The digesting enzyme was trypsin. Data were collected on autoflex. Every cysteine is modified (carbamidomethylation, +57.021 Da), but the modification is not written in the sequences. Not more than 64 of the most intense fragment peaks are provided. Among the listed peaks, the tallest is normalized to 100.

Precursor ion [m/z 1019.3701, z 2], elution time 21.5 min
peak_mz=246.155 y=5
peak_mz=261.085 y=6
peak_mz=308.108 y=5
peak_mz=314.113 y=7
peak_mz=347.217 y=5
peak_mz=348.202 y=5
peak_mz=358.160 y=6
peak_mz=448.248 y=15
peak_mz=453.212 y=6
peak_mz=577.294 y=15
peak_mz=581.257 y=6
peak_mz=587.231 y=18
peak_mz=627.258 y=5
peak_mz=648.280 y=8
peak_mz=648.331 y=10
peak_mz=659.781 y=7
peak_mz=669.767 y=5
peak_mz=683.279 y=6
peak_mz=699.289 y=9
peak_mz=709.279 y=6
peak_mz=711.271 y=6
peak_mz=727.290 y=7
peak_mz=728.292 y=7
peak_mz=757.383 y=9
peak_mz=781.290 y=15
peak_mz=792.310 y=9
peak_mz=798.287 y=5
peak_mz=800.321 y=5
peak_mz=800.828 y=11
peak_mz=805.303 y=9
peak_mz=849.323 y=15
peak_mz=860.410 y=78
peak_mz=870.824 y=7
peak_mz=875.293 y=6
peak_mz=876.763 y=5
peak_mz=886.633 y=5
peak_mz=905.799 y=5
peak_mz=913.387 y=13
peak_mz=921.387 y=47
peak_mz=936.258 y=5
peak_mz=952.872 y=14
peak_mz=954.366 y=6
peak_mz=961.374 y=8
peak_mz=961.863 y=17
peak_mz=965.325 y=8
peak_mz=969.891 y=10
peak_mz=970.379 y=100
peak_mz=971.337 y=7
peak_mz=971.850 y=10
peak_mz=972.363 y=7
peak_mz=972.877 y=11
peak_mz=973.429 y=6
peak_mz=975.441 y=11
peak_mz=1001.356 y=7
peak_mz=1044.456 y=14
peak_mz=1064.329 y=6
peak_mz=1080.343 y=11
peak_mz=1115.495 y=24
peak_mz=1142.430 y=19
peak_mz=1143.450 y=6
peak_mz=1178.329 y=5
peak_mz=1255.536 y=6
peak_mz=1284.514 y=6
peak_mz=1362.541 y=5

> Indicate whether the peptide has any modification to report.
Affirmative: phosphorylation on S6 and phosphorylation on S9.

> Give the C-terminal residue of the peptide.
R, that is, arginine.

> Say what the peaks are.
246.155 = y2 +AR | 448.248 = y4 +TT | 577.294 = y5 +E | 648.331 = y6 +A | 860.410 = y8 +PD | 975.441 = y9 +D | 1142.430 = y10 +S[Phospho] | 1284.514 = y12 +AA | 358.160 = b3 +LED | 587.231 = b5 +ND | 1178.329 = b10 | 1044.456 = y10-H3PO4 | 1115.495 = y11-H3PO4 | 849.323 = y16-H3PO4++ | 727.290 = b7-H3PO4 | 965.325 = b9-H3PO4 | 1080.343 = b10-H3PO4 | 970.379 = precursor-H3PO4++

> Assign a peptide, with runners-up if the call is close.
  LEDNDS[Phospho]AAS[Phospho]DPDAETTAR, 99%